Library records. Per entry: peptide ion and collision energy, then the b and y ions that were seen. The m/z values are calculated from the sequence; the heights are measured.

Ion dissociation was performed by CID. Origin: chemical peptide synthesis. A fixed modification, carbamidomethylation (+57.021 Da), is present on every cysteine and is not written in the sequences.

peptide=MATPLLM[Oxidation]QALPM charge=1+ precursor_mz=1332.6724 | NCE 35
1086.5686 [1.000] (b10)
973.4846 [0.129] (b9)
1029.5471 [0.089] (y9)
1130.5948 [0.043] (y10)
902.4474 [0.027] (b8)
1183.6213 [0.021] (b11)
627.3535 [0.020] (b6)
774.3889 [0.015] (b7)
706.3262 [0.013] (y6)
819.4103 [0.005] (y7)
514.2694 [0.002] (b5)
1201.6320 [0.001] (y11)
932.4944 [0.001] (y8)
559.2908 [0.001] (y5)

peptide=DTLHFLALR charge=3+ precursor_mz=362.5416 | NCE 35
435.2714 [1.000] (y7(2+))
217.0819 [0.193] (b2)
378.7294 [0.157] (y6(2+))
288.2030 [0.096] (y2)
175.1190 [0.084] (y1)
485.7953 [0.055] (y8(2+))
310.2000 [0.048] (y5(2+))
359.2401 [0.037] (y3)
472.3242 [0.033] (y4)
619.3926 [0.031] (y5)
180.1237 [0.027] (y3(2+))
399.7109 [0.020] (b7(2+))
467.2249 [0.012] (b4)
307.6503 [0.011] (b5(2+))
234.1161 [0.010] (b4(2+))
727.3774 [0.009] (b6)
236.6657 [0.007] (y4(2+))
614.2933 [0.007] (b5)
330.1660 [0.006] (b3)
456.2529 [0.003] (b8(2+))
756.4515 [0.001] (y6)
798.4145 [0.001] (b7)

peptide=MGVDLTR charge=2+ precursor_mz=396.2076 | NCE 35
660.3675 [1.000] (y6)
504.2776 [0.796] (y4)
603.3461 [0.413] (y5)
288.1376 [0.289] (b3)
189.0692 [0.287] (b2)
389.2507 [0.182] (y3)
276.1666 [0.123] (y2)
302.1767 [0.061] (y5(2+))
403.1646 [0.050] (b4)
516.2487 [0.037] (b5)
175.1190 [0.025] (y1)
617.2963 [0.008] (b6)
330.6874 [0.003] (y6(2+))

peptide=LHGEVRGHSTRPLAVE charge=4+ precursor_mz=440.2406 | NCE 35
537.6340 [1.000] (b15(3+))
537.7756 [1.000] (b10(2+))
504.6112 [0.257] (b14(3+))
148.0604 [0.047] (y1)
431.2500 [0.040] (y4)
528.3028 [0.030] (y5)
756.4131 [0.025] (b14(2+))
251.1503 [0.013] (b2)
247.1288 [0.011] (y2)
503.2707 [0.009] (y14(3+))
480.9321 [0.008] (b13(3+))
548.9570 [0.007] (y15(3+))
410.8865 [0.005] (b11(3+))
358.8528 [0.002] (b10(3+))
342.7056 [0.001] (y6(2+))
443.7357 [0.001] (b8(2+))
308.1717 [0.001] (b3)
533.7856 [0.001] (y10(2+))
346.6956 [0.001] (b6(2+))
325.1703 [0.001] (b9(3+))
393.2294 [0.001] (y7(2+))
487.2518 [0.001] (b9(2+))
375.2063 [0.001] (b7(2+))
318.1660 [0.001] (y3)
684.4039 [0.001] (y6)
484.2635 [0.001] (y13(3+))
749.4053 [0.001] (b7)
296.1596 [0.001] (b8(3+))
356.1928 [0.001] (y10(3+))
661.3704 [0.001] (y12(2+))
692.3839 [0.001] (b6)
268.6450 [0.001] (b5(2+))
720.8946 [0.001] (b13(2+))
250.4733 [0.001] (b7(3+))
785.4516 [0.001] (y7)
872.4836 [0.001] (y8)
436.7455 [0.001] (y8(2+))
664.3525 [0.001] (b12(2+))
219.1108 [0.001] (b4(2+))

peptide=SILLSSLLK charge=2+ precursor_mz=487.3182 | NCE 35
773.5131 [1.000] (y7)
201.1234 [0.332] (b2)
660.4291 [0.319] (y6)
547.3450 [0.271] (y5)
314.2074 [0.185] (b3)
387.2602 [0.132] (y7(2+))
427.2915 [0.105] (b4)
460.3130 [0.065] (y4)
827.5237 [0.034] (b8)
514.3235 [0.027] (b5)
260.1969 [0.017] (y2)
147.1128 [0.012] (y1)
373.2809 [0.008] (y3)
714.4396 [0.008] (b7)
443.8022 [0.006] (y8(2+))
601.3555 [0.004] (b6)
886.5972 [0.001] (y8)
230.6601 [0.001] (y4(2+))
274.1761 [0.001] (y5(2+))

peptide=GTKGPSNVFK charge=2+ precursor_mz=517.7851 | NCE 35
748.3988 [1.000] (y7)
438.7505 [0.477] (y8(2+))
691.3774 [0.312] (y6)
294.1812 [0.095] (y2)
888.4574 [0.086] (b9)
344.1928 [0.085] (b4)
741.3890 [0.072] (b8)
489.2744 [0.059] (y9(2+))
876.4938 [0.053] (y8)
393.2496 [0.042] (y3)
287.1714 [0.040] (b3)
507.2926 [0.025] (y4)
642.3206 [0.023] (b7)
594.3246 [0.018] (y5)
371.1981 [0.010] (b8(2+))
147.1128 [0.009] (y1)
441.2456 [0.009] (b5)
528.2776 [0.008] (b6)
444.7323 [0.008] (b9(2+))
346.1923 [0.007] (y6(2+))
159.0764 [0.007] (b2)
374.7030 [0.006] (y7(2+))
321.6639 [0.002] (b7(2+))
977.5414 [0.001] (y9)
221.1264 [0.001] (b5(2+))

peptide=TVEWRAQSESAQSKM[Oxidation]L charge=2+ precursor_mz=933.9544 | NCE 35
1373.6444 [1.000] (b12)
868.4070 [0.967] (b15(2+))
1087.5167 [0.894] (b9)
871.4421 [0.626] (b7)
1245.5858 [0.541] (b11)
769.3750 [0.525] (y13(2+))
1460.6764 [0.402] (b13)
833.8963 [0.385] (y14(2+))
672.3464 [0.369] (b5)
780.3920 [0.369] (y7)
1588.7714 [0.356] (b14)
1174.5487 [0.283] (b10)
996.4666 [0.255] (y9)
794.8893 [0.246] (b14(2+))
494.2643 [0.234] (y4)
958.4741 [0.180] (b8)
743.3835 [0.137] (b6)
1195.5624 [0.134] (y11)
693.3600 [0.124] (y6)
730.8419 [0.108] (b13(2+))
407.2323 [0.106] (y3)
622.3229 [0.097] (y5)
909.4346 [0.083] (y8)
279.1373 [0.047] (y2)
676.3354 [0.047] (y12(2+))
544.2620 [0.046] (b9(2+))
687.3259 [0.039] (b12(2+))
883.4305 [0.038] (y15(2+))
1351.6635 [0.037] (y12)
330.1660 [0.033] (b3)
1124.5253 [0.033] (y10)
623.2966 [0.032] (b11(2+))
1537.7428 [0.032] (y13)
587.7780 [0.029] (b10(2+))
516.2453 [0.018] (b4)
1666.7854 [0.015] (y14)
598.2848 [0.012] (y11(2+))
455.2209 [0.010] (y8(2+))

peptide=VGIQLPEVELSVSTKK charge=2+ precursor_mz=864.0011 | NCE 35
1216.6783 [1.000] (y11)
1329.7625 [0.147] (y12)
511.3239 [0.109] (b5)
729.4141 [0.078] (y13(2+))
836.4876 [0.065] (b8)
891.5146 [0.057] (y8)
814.4669 [0.046] (y15(2+))
762.4720 [0.044] (y7)
398.2398 [0.043] (b4)
785.9562 [0.040] (y14(2+))
990.5830 [0.039] (y9)
649.3879 [0.038] (y6)
608.8428 [0.034] (y11(2+))
665.3848 [0.034] (y12(2+))
463.2875 [0.028] (y4)
1119.6256 [0.022] (y10)
737.4192 [0.021] (b7)
1078.6143 [0.018] (b10)
965.5302 [0.018] (b9)
1457.8210 [0.017] (y13)
562.3559 [0.012] (y5)
270.1812 [0.011] (b3)
1264.7147 [0.010] (b12)
376.2554 [0.009] (y3)
1351.7467 [0.007] (b13)
1580.8894 [0.007] (b15)
1165.6464 [0.006] (b11)
1452.7944 [0.004] (b14)
1570.9050 [0.004] (y14)
275.2078 [0.003] (y2)
560.3164 [0.003] (y10(2+))
446.2609 [0.001] (y8(2+))
1627.9265 [0.001] (y15)

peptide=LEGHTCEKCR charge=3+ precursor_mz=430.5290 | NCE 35
524.2266 [1.000] (y8(2+))
588.7479 [0.352] (y9(2+))
349.6500 [0.115] (b6(2+))
243.1339 [0.084] (b2)
495.7159 [0.046] (y7(2+))
414.1713 [0.029] (b7(2+))
335.1496 [0.024] (y2)
376.6625 [0.019] (y5(2+))
478.2187 [0.012] (b8(2+))
592.2872 [0.012] (y4)
853.3655 [0.012] (y6)
463.2446 [0.011] (y3)
300.1554 [0.009] (b3)
175.1190 [0.008] (y1)
558.2341 [0.006] (b9(2+))
752.3178 [0.005] (y5)
698.2927 [0.004] (b6)
232.1259 [0.003] (y3(2+))
827.3352 [0.003] (b7)
296.6472 [0.002] (y4(2+))
269.6346 [0.001] (b5(2+))

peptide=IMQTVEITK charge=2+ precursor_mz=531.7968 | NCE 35
818.4618 [1.000] (y7)
690.4033 [0.365] (y6)
245.1318 [0.220] (b2)
409.7346 [0.188] (y7(2+))
490.2871 [0.138] (y4)
475.2548 [0.130] (y8(2+))
373.1904 [0.114] (b3)
589.3555 [0.093] (y5)
949.5023 [0.064] (y8)
361.2445 [0.045] (y3)
474.2381 [0.044] (b4)
573.3065 [0.040] (b5)
248.1605 [0.040] (y2)
916.4808 [0.027] (b8)
815.4332 [0.027] (b7)
702.3491 [0.024] (b6)
295.1814 [0.002] (y5(2+))

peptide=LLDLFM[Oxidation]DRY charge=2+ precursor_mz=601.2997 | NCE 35
975.4241 [1.000] (y7)
747.3130 [0.647] (y5)
342.2024 [0.431] (b3)
510.7628 [0.339] (b8(2+))
860.3971 [0.226] (y6)
227.1754 [0.193] (b2)
455.2864 [0.138] (b4)
453.2092 [0.136] (y3)
488.2157 [0.109] (y7(2+))
338.1823 [0.094] (y2)
544.7577 [0.083] (y8(2+))
1020.5182 [0.062] (b8)
749.3902 [0.060] (b6)
864.4172 [0.037] (b7)
1088.5081 [0.036] (y8)
374.1602 [0.032] (y5(2+))
182.0812 [0.019] (y1)
430.7022 [0.003] (y6(2+))

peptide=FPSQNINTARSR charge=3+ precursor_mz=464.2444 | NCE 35
573.8024 [1.000] (y10(2+))
574.2620 [0.716] (b5)
622.3287 [0.451] (y11(2+))
565.2911 [0.373] (b10(2+))
530.2863 [0.190] (y9(2+))
245.1284 [0.181] (b2)
245.1482 [0.181] (y4(2+))
409.2356 [0.176] (y7(2+))
352.6935 [0.027] (y6(2+))
687.3461 [0.018] (b6)
332.1605 [0.015] (b3)
295.6721 [0.012] (y5(2+))
418.2521 [0.010] (y3)
262.1510 [0.007] (y2)
466.2570 [0.006] (y8(2+))
590.3369 [0.006] (y5)
175.1190 [0.005] (y1)
704.3798 [0.004] (y6)
460.2191 [0.003] (b4)
801.3890 [0.003] (b7)
973.4738 [0.002] (b9)